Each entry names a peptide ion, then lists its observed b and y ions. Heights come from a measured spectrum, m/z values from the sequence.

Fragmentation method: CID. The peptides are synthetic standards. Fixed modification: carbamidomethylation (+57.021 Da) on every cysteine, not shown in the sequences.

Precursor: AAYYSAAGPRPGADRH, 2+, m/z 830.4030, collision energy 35
306.14|3 = b3,312.18|25 = y2,427.20|1 = y3,453.24|1 = y8(2+),469.21|1 = b4,481.75|2 = y9(2+),498.24|1 = y4,504.75|1 = b10(2+)
517.27|4 = y10(2+),552.79|1 = y11(2+),553.27|1 = b11(2+),555.26|1 = y5,556.24|2 = b5,581.79|1 = b12(2+),596.30|2 = y12(2+),617.30|1 = b13(2+)
627.28|3 = b6,652.32|17 = y6,677.83|3 = y13(2+),698.31|4 = b7,752.87|88 = b15(2+),755.34|3 = b8,759.37|4 = y14(2+),794.88|1 = y15(2+)
808.42|9 = y7,852.39|1 = b9,905.47|1 = y8,962.49|1 = y9,1008.49|27 = b10,1033.53|1 = y10,1104.57|1 = y11,1105.54|1 = b11
1162.56|1 = b12,1191.60|1 = y12,1233.60|2 = b13,1348.63|100 = b14,1354.66|1 = y13,1504.73|1 = b15

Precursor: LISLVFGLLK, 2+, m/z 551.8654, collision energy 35
227.18|26 = b2,260.20|3 = y2,289.19|1 = y5(2+),314.21|5 = b3,338.72|1 = y6(2+),373.28|2 = y3,395.27|2 = y7(2+),427.29|3 = b4
430.30|11 = y4,438.78|3 = y8(2+),495.32|1 = y9(2+),526.36|12 = b5,577.37|25 = y5,673.43|5 = b6,676.44|21 = y6,730.45|2 = b7
789.52|8 = y7,843.53|4 = b8,876.56|100 = y8,956.62|4 = b9,989.64|2 = y9

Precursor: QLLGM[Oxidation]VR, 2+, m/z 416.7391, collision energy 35
175.12|18 = y1,239.63|1 = y4(2+),242.15|15 = b2,274.19|30 = y2,296.17|73 = y5(2+),352.71|1 = y6(2+),355.23|7 = b3,412.26|1 = b4
421.22|4 = y3,478.24|100 = y4,559.29|1 = b5,591.33|39 = y5,658.36|1 = b6,704.41|1 = y6

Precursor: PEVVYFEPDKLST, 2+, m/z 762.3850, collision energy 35
227.10|16 = b2,320.18|1 = y3,326.17|48 = b3,395.20|1 = y7(2+),425.24|38 = b4,448.28|7 = y4,563.30|3 = y5,588.30|39 = b5
602.80|2 = b10(2+),649.34|1 = y11(2+),659.34|38 = b11(2+),660.36|100 = y6,702.86|93 = b12(2+),713.86|1 = y12(2+),735.37|56 = b6,789.40|28 = y7
864.41|97 = b7,936.47|67 = y8,961.47|3 = b8,1076.49|12 = b9,1099.53|89 = y9,1198.60|31 = y10,1204.59|30 = b10,1297.67|20 = y11
1317.67|51 = b11,1404.70|6 = b12,1426.71|2 = y12

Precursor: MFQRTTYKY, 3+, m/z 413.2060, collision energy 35
182.08|2 = y1,237.12|1 = y3(2+),279.12|6 = b2,282.14|1 = b4(2+),287.65|1 = y4(2+),310.18|1 = y2,332.67|1 = b5(2+),338.17|1 = y5(2+)
383.19|1 = b6(2+),407.17|1 = b3,473.24|2 = y3,480.25|61 = y7(2+),528.77|1 = b8(2+),553.79|100 = y8(2+),563.28|1 = b4,574.29|1 = y4
664.32|1 = b5,675.33|1 = y5,765.37|1 = b6,831.44|1 = y6,928.43|1 = b7,959.49|1 = y7

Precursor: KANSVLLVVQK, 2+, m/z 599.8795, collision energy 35
200.14|1 = b2,275.17|21 = y2,307.19|1 = b6(2+),314.18|6 = b3,350.24|2 = y6(2+),363.73|2 = b7(2+),374.24|54 = y3,401.21|9 = b4
413.26|7 = b8(2+),443.29|6 = y8(2+),462.80|6 = b9(2+),473.31|27 = y4,500.28|17 = b5,500.31|17 = y9(2+),535.83|10 = y10(2+),586.39|40 = y5
613.37|13 = b6,699.48|74 = y6,726.45|46 = b7,798.54|31 = y7,825.52|76 = b8,885.58|25 = y8,924.59|64 = b9,999.62|55 = y9
1052.65|52 = b10,1070.66|100 = y10

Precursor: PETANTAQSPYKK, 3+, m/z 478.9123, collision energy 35
147.11|2 = y1,227.10|9 = b2,268.17|3 = y4(2+),275.21|1 = y2,311.68|6 = y5(2+),328.15|2 = b3,375.71|3 = y6(2+),399.19|2 = b4
411.23|4 = y7(2+),438.27|1 = y3,461.75|5 = y8(2+),513.23|6 = b5,518.77|4 = y9(2+),535.32|16 = y4,554.29|5 = y10(2+),604.82|100 = y11(2+)
614.28|10 = b6,622.36|22 = y5,644.81|2 = b12(2+),669.34|33 = y12(2+),685.32|4 = b7,750.41|30 = y6,813.37|2 = b8,821.45|3 = y7
900.41|1 = b9,922.50|1 = y8,997.46|1 = b10,1036.54|1 = y9,1107.58|1 = y10,1160.52|1 = b11,1208.63|1 = y11

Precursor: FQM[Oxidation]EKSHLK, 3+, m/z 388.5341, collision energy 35
147.11|8 = y1,199.13|2 = y3(2+),242.65|7 = y4(2+),260.20|6 = y2,276.13|23 = b2,306.70|6 = y5(2+),340.66|3 = b5(2+),371.22|31 = y6(2+)
384.17|1 = b6(2+),397.26|3 = y3,423.17|2 = b3,444.73|100 = y7(2+),452.70|15 = b7(2+),484.29|10 = y4,508.76|38 = y8(2+),509.24|48 = b8(2+)
552.21|3 = b4,612.38|1 = y5,680.31|1 = b5,741.43|1 = y6,767.34|1 = b6,888.46|1 = y7,904.40|1 = b7

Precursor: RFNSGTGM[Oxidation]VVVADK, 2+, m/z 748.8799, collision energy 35
262.14|30 = y2,304.18|2 = b2,333.18|54 = y3,389.21|1 = y7(2+),418.22|6 = b3,432.25|59 = y4,434.19|7 = b8(2+),468.25|1 = y9(2+)
483.73|23 = b9(2+),505.25|8 = b4,531.31|25 = y5,533.26|24 = b10(2+),562.27|6 = b5,582.80|11 = b11(2+),597.30|1 = y12(2+),618.31|12 = b12(2+)
630.38|11 = y6,663.32|13 = b6,670.83|2 = y13(2+),675.83|3 = b13(2+),720.34|15 = b7,777.42|1 = y7,834.44|6 = y8,867.38|27 = b8
935.49|3 = y9,966.45|63 = b9,992.51|4 = y10,1065.51|100 = b10,1079.54|3 = y11,1164.58|97 = b11,1193.58|3 = y12,1235.62|55 = b12
1340.65|5 = y13,1350.65|73 = b13

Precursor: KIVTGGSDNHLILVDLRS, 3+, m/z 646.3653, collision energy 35
188.12|1 = y3(2+),242.19|2 = b2,250.17|1 = b5(2+),262.15|1 = y2,295.17|1 = y5(2+),322.19|1 = b7(2+),341.25|3 = b3,351.71|1 = y6(2+)
375.24|60 = y3,379.71|1 = b8(2+),408.25|1 = y7(2+),436.73|1 = b9(2+),442.30|2 = b4,464.79|1 = y8(2+),490.26|8 = y4,499.32|1 = b5
533.32|3 = y9(2+),556.35|1 = b6,561.80|30 = b11(2+),589.33|14 = y5,590.35|19 = y10(2+),618.34|39 = b12(2+),643.38|1 = b7,674.88|23 = b13(2+)
691.38|2 = y12(2+),702.41|32 = y6,719.89|2 = y13(2+),724.42|13 = b14(2+),748.40|13 = y14(2+),758.40|12 = b8,781.93|100 = b15(2+),798.92|28 = y15(2+)
815.50|43 = y7,838.47|2 = b16(2+),848.45|58 = y16(2+),872.45|4 = b9,905.00|48 = y17(2+),916.52|1 = b17(2+),928.58|10 = y8,1009.51|5 = b10
1065.64|1 = y9,1122.59|2 = b11,1179.68|1 = y10,1235.67|1 = b12,1294.71|1 = y11,1348.76|1 = b13,1381.74|1 = y12,1438.76|1 = y13
1495.79|1 = y14,1596.83|1 = y15

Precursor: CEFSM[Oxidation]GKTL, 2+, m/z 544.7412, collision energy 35
233.15|29 = y2,283.15|1 = y5(2+),290.08|36 = b2,361.24|4 = y3,400.20|9 = y7(2+),418.27|21 = y4,428.67|13 = b7(2+),437.15|31 = b3
464.73|2 = y8(2+),479.19|100 = b8(2+),524.18|5 = b4,565.30|10 = y5,652.33|39 = y6,671.22|11 = b5,728.24|8 = b6,799.40|61 = y7
856.33|54 = b7,928.44|2 = y8,957.38|8 = b8

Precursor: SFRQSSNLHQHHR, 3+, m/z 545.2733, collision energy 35
175.12|24 = y1,225.12|4 = y3(2+),235.11|2 = b2,289.15|2 = y4(2+),303.65|3 = b5(2+),312.18|31 = y2,347.17|3 = b6(2+),357.68|38 = y5(2+)
391.21|5 = b3,404.19|5 = b7(2+),414.22|17 = y6(2+),449.24|47 = y3,460.73|2 = b8(2+),519.27|27 = b4,529.26|43 = b9(2+),577.30|86 = y4
593.29|44 = b10(2+),622.31|2 = y10(2+),661.82|41 = b11(2+),693.33|19 = b6,700.36|8 = y11(2+),714.35|44 = y5,730.35|100 = b12(2+),807.37|17 = b7
827.44|3 = y6,920.46|53 = b8,941.48|1 = y7,1057.52|4 = b9,1115.55|3 = y9,1185.58|5 = b10,1322.63|2 = b11